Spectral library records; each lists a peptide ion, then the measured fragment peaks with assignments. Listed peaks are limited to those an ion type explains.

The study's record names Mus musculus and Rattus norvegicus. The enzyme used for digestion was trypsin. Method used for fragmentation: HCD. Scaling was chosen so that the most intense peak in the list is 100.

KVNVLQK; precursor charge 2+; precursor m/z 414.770
• 101.072 8 <imm(Q)>
• 129.103 100 <y1-H2O>
• 130.087 31 <y1-NH3>
• 147.114 38 <y1>
• 257.162 12 <y2-H2O>
• 258.146 15 <y2-NH3>
• 275.173 10 <y2>
• 313.190 9 <int VNV>
• 327.203 9 <int NVL>
• 388.256 11 <y3>
• 406.260 11 <prec-NH3^2>
• 424.257 8 <b4-NH3>
• 441.283 9 <b4>
• 554.368 6 <b5>
• 601.369 22 <y5>
• 683.405 6 <y6-NH3>
• 700.438 22 <y6>
How sure: 99%

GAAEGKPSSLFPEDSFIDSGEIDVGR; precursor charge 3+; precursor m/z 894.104
• 120.082 54 <imm(F)>
• 175.119 14 <y1>
• 199.110 13 <int PE-CO>
• 200.104 10 <b3>
• 227.103 19 <int PE>
• 232.141 17 <y2>
• 331.211 43 <y3>
• 342.131 47 <int PED>
• 429.163 16 <int PEDS>
• 446.240 13 <y4>
• 514.264 11 <b6>
• 532.281 13 <int PSSLF>
• 559.317 19 <y5>
• 576.233 10 <int PEDSF>
• 688.364 10 <y6>
• 745.384 34 <y7>
• 818.382 13 <y15^2>
• 832.420 61 <y8>
• 898.464 26 <b10>
• 947.447 100 <y9>
• 1027.521 10 <b11-H2O>
• 1045.535 64 <b11>
• 1060.531 62 <y10>
• 1207.607 9 <y11>
• 1294.628 10 <y12>
How sure: 99%